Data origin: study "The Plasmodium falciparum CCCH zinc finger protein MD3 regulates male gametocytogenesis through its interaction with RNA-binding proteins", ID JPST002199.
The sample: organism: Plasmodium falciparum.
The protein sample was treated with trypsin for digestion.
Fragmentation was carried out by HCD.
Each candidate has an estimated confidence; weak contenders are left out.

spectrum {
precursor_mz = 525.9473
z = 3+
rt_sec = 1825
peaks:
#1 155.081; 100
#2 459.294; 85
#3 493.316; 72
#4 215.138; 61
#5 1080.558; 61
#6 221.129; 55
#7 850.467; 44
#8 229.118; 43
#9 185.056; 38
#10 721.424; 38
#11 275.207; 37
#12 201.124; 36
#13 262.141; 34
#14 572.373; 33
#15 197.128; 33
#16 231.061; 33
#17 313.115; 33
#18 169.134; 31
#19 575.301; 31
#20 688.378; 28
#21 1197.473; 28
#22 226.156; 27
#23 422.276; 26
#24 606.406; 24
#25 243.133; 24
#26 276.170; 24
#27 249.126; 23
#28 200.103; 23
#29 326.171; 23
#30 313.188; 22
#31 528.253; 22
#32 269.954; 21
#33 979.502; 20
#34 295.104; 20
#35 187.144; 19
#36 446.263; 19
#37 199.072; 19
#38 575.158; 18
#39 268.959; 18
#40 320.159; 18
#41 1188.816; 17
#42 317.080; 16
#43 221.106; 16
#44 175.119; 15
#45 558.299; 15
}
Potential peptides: {"GPVELTEEDIAFKK": "very strong"}
Modified residues: none | Theoretical neutral mass: 1574.8192 Da | Explained intensity: 31% | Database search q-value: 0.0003 | Precursor neutral mass: 1574.820 Da | Residues whose order the peaks leave open: G1-P2, V3-L5, D9-I10
Peak labels: 275.207 y2, 422.276 y3, 493.316 y4, 721.424 y6, 850.467 y7, 979.502 y8, 1080.558 y9, 155.081 b2, 226.156 a3, 326.171 int. PVE